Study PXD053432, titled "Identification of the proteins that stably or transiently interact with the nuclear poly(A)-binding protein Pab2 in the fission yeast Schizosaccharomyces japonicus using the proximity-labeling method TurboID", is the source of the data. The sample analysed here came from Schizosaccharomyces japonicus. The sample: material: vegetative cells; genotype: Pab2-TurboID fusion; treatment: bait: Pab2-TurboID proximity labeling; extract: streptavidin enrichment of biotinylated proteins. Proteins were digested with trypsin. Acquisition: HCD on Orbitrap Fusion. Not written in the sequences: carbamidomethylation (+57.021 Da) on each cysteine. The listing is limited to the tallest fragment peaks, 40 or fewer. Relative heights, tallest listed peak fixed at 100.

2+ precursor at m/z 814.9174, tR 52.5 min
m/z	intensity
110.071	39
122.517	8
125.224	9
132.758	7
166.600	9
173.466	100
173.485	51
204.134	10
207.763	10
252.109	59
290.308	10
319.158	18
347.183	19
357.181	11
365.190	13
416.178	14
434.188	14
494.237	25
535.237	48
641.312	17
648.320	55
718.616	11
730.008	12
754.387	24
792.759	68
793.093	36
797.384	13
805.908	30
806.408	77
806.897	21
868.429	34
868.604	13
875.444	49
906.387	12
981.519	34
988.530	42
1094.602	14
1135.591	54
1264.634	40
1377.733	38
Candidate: HNLEFINILTDDGK [0.99]
Modified residues: none | Elemental formula: C72H113N19O24 | Monoisotopic mass: 1627.8206 Da | Error: -0.2 ppm | Explained intensity: 66% | Bonds covered: 11 of 13 | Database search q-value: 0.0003 | Protein: Valine--tRNA ligase, mitochondrial (vrs1, B6JVM8) | Location: 404-417 | Taxon: Schizosaccharomyces japonicus | Order not fixed by the main ion series: H1-N2, G13-K14
Peak identities: 204.134 [y2] | 319.158 [y3] | 434.188 [y4] | 535.237 [y5] | 648.320 [y6] | 875.444 [y8] | 988.530 [y9] | 1135.591 [y10] | 1264.634 [y11] | 1377.733 [y12] | 252.109 [b2] | 365.190 [b3] | 494.237 [b4] | 641.312 [b5] | 754.387 [b6] | 868.429 [b7] | 981.519 [b8] | 1094.602 [b9] | 416.178 [y4-H2O] | 347.183 [b3-H2O] | 805.908 [p-H2O++] | 806.408 [p-NH3++] | 110.071 [imm. H]